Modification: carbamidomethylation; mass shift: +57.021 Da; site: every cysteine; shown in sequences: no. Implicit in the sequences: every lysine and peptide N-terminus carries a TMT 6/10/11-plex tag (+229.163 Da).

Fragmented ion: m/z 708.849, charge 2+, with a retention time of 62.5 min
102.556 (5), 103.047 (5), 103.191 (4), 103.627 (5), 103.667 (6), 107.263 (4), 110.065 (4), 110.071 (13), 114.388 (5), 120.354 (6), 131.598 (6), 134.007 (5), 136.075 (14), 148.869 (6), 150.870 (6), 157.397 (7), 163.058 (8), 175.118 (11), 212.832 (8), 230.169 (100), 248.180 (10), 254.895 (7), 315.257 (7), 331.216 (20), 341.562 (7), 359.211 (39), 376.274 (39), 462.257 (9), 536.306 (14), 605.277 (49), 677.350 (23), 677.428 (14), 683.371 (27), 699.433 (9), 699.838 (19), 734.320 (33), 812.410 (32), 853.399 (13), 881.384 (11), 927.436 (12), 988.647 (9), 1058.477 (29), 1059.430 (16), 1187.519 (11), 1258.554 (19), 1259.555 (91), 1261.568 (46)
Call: EMDEFCK
Chance of being right: 99%
Modifications: only the fixed ones; Monoisotopic mass: 1415.6831 Da; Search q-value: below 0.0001; From protein: Sorbitol dehydrogenase (SORD, A0ABI8A7R5); Protein positions: 100-106; Observed mass: 1415.683 Da
Peak annotations: 230.169 is tag ion, 331.216 is a1, 359.211 is b1, 376.274 is y1, 462.257 is a2, 536.306 is y2, 605.277 is b3, 683.371 is y3, 699.838 is prec-H2O++, 734.320 is b4, 812.410 is y4, 881.384 is b5, 927.436 is y5, 1058.477 is y6

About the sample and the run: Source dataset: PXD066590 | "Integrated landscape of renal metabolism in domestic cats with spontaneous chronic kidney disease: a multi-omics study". Sampled organism(s): Felis catus. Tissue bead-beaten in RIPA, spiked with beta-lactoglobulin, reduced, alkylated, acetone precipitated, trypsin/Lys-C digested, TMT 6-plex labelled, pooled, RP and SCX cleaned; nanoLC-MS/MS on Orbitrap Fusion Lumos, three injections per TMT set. Sample details: material: kidney cortex. For digestion, trypsin was used. Source instrument: Orbitrap Fusion Lumos.